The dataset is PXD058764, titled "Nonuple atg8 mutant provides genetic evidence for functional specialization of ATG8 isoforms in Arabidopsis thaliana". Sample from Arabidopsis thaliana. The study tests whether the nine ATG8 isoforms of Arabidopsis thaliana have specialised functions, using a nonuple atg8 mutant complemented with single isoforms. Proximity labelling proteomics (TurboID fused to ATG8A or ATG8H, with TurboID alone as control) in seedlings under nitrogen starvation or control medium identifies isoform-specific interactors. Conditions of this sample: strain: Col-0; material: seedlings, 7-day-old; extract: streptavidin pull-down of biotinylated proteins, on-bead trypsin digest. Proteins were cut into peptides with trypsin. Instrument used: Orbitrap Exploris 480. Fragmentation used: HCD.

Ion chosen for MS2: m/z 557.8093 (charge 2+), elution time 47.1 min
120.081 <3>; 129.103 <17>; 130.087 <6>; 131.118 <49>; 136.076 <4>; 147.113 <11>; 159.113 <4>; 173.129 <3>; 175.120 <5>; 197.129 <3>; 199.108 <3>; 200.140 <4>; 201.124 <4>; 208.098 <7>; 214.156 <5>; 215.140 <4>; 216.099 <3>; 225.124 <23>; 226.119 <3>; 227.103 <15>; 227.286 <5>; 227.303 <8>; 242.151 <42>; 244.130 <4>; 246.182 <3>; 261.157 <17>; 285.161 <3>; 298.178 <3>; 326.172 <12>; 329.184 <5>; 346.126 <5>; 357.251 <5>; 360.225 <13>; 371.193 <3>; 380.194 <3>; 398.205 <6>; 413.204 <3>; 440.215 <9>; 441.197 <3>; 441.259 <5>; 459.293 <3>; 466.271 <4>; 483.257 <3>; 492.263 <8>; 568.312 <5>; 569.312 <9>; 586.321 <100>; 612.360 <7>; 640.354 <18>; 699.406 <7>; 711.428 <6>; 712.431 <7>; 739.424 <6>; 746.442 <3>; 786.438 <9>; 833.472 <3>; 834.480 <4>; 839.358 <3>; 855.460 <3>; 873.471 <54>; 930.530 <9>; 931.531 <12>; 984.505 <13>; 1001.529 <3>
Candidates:
* LQSSIPEVNK 50%
* LQSSLPEVNK 50%
These differ only by I and L, which have the same mass.
Neutral mass: 1113.604 Da
Fragment annotation (best match): 147.11 is y1; 261.16 is y2; 360.23 is y3; 586.32 is y5; 699.41 is y6; 786.44 is y7; 873.47 is y8; 1001.53 is y9; 242.15 is b2; 329.18 is b3; 129.10 is y1-H2O; 130.09 is y1-NH3; 244.13 is y2-NH3; 568.31 is y5-H2O; 855.46 is y8-H2O; 984.51 is y9-NH3; 492.26 is y9-H2O++; 225.12 is b2-NH3; 398.21 is b4-H2O; 214.16 is a2; 173.13 is int(SI-CO); 199.11 is int(PE-CO); 201.12 is int(SI); 216.10 is int(QS); 227.10 is int(PE); 298.18 is int(SIP); 326.17 is int(PEV); 440.22 is int(PEVN)